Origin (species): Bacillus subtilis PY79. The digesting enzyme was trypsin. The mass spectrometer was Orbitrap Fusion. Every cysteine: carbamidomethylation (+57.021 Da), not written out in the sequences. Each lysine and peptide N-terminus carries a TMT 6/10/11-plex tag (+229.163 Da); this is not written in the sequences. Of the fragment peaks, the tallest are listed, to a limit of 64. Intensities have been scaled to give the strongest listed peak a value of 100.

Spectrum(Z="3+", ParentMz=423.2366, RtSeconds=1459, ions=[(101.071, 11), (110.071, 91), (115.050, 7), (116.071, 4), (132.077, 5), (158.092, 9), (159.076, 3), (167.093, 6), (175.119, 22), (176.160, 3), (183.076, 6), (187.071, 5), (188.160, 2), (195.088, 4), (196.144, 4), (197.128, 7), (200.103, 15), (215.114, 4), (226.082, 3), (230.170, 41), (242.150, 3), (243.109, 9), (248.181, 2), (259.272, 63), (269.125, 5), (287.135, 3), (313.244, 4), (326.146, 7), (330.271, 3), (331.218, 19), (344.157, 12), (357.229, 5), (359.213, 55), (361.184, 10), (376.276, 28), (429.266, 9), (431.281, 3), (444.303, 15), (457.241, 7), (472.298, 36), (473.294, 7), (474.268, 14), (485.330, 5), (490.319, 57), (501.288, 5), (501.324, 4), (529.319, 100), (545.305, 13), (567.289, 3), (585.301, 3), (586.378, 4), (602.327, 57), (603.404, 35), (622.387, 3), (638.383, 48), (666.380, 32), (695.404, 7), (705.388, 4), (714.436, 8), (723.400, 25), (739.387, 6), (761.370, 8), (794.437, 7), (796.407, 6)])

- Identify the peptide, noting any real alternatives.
  1. EIGHGALGER - 99%

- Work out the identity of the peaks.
  b3: 529.319
immonium H: 110.071
y6: 602.327
b1: 359.213
a4: 638.383
cleaved tag: 230.170
b2: 472.298
b4: 666.380
b5: 723.400
y1: 175.119
a1: 331.218
a2: 444.303
y4: 474.268
y5: 545.305
y3-NH3: 344.157
y3: 361.184
y1-NH3: 158.092
a5: 695.404
y4-NH3: 457.241
b6: 794.437
y7: 739.387
internal GH-CO: 167.093
y8: 796.407
internal GE: 187.071
a3: 501.324
internal GH: 195.088
b5-H2O: 705.388
y2-NH3: 287.135
y6-NH3: 585.301
internal GE-CO: 159.076
internal GAL: 242.150

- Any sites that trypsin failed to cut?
  No.

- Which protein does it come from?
  Polyribonucleotide nucleotidyltransferase (pnp, P50849), residues 401 to 410.

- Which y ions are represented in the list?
  y1, y3, y4, y5, y6, y7 and y8.

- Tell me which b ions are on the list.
  b1, b2, b3, b4, b5 and b6.